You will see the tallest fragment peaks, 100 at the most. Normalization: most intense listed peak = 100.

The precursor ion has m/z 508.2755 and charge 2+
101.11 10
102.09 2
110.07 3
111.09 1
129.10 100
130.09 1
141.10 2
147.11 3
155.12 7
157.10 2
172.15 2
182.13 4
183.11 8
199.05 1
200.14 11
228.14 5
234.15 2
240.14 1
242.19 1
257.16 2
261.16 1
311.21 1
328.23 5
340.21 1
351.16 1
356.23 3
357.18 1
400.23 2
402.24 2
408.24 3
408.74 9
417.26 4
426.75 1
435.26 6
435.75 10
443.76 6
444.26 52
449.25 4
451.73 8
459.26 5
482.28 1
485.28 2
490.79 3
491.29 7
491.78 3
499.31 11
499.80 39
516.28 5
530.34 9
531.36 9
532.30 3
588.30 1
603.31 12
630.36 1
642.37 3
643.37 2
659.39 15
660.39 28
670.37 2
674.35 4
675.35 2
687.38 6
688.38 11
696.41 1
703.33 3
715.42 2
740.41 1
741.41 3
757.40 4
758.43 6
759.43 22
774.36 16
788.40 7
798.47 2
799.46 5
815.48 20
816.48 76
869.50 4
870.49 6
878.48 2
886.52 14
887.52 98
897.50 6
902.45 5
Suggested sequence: IKADEGPASK [fairly high]
Chemical formula: C43H74N12O16 | Error: +1.8 ppm | Explained intensity: 20% | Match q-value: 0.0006 | Order taken from the database: P7-A8
What each peak is:
m/z 129.10: y1-H2O+
m/z 774.36: y8+
m/z 101.11: imm. K
m/z 451.73: y9++
m/z 459.26: y5+
m/z 703.33: y7+
m/z 147.11: y1+
m/z 234.15: y2+
m/z 402.24: y4+
m/z 588.30: y6+
m/z 242.19: b2+
m/z 130.09: y1-NH3+
Another precursor seems to contribute: KAGVEINRK/2 at m/z 507.81, with b2+ 200.14, b3+ 257.16, b4+ 356.23, y3+ 417.26, b5+ 485.28, y4+ 530.34, y5+ 659.39, y7+ 815.48, y8+ 886.52

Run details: Species sampled: Desulfofundulus sp. TPOSR. The sample: strain: TPOSR (DSM 110707); genome: GCF_011393055.1; material: cells; treatment: lactate (20 mM) as electron donor; time: mid-exponential phase. Digestion: trypsin. The spectra come from Orbitrap Exploris 480, and fragmentation was by HCD.